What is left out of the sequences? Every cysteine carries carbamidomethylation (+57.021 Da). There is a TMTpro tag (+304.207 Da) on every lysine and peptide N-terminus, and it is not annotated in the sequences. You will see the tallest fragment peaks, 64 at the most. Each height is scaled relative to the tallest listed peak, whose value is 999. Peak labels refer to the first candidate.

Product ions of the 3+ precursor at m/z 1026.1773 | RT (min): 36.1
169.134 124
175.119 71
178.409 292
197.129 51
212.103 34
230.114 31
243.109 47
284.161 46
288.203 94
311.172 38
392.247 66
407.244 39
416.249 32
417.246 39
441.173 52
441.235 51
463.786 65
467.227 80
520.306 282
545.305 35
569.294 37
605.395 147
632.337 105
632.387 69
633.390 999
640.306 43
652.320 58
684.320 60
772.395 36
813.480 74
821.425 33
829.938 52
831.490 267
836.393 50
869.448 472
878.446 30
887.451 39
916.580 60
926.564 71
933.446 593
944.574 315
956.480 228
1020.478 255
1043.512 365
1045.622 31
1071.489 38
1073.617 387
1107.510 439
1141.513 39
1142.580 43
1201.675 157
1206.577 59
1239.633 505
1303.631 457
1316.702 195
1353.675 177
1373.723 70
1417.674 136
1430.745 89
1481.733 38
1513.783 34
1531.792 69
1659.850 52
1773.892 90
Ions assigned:
ion	m/z
y1 +R	175.119
y2 +L	288.203
y3 +E	417.246
y4 +Q	545.305
y5 +S	632.337
y7 +GM[Oxidation]	836.393
y8 +P	933.446
y8²⁺	467.227
y9 +S	1020.478
y10 +S	1107.510
y11 +V	1206.577
y12 +P	1303.631
y12²⁺	652.320
y13 +N	1417.674
b1 +S	392.247
b2 +Q	520.306
b3 +L	633.390
b5 +PT	831.490
b6 +L	944.574
b7 +E	1073.617
b8 +Q	1201.675
b9 +D	1316.702
b10 +G	1373.723
b11 +G	1430.745
b12 +T	1531.792
b13 +Q	1659.850
b14 +N	1773.892
y7-CH4SO	772.395
y8-CH4SO	869.448
y9-CH4SO	956.480
y10-CH4SO	1043.512
y11-CH4SO	1142.580
y12-CH4SO	1239.633
y13-CH4SO	1353.675
y14-CH4SO	1481.733
b5-H2O	813.480
b6-H2O	926.564
b12-H2O	1513.783
a3	605.395
a6	916.580
a7	1045.622
internal PV-CO	169.134
internal PV	197.129
internal NP	212.103
internal TQ	230.114
internal QN	243.109
internal PVS	284.161
internal NPV	311.172
internal PTLE	441.235
internal PTLEQ	569.294
internal PTLEQD	684.320
Best hit: SQLPTLEQDGGTQNPVSSPGM[Oxidation]SQELR, 99%
Molecular formula: C121[13C]7H211N35[15N]2O48S | Mass error: -0.1 ppm | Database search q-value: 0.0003 | Source protein: Transcriptional coactivator YAP1 (YAP1, P46937) | Residues: 350-375 | Neutral mass: 3075.510 Da | Stretches of unproven order: P4-T5, G20-M21

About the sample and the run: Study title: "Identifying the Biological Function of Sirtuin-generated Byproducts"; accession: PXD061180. Material from Homo sapiens was analysed. HCT116 NP-40 lysates treated 30 min with 1 mM metabolite or water, heated 48-58 °C, soluble fraction pooled, SP3 trypsin/LysC digestion, TMTpro labelling, basic RP fractionation (12 fractions), nanoLC-MS/MS on Orbitrap Fusion Lumos, HCD MS2. The sample: strain: HCT116; material: cell lysate; extract: soluble fraction after 48-58 °C heat gradient; multiplexed treatments: water control, O-acetyl-ADP-ribose, ADP-ribose, nicotinamide, NAD, AMP (1 mM each). Enzyme: trypsin. MS/MS on Orbitrap Fusion Lumos, fragmentation by HCD.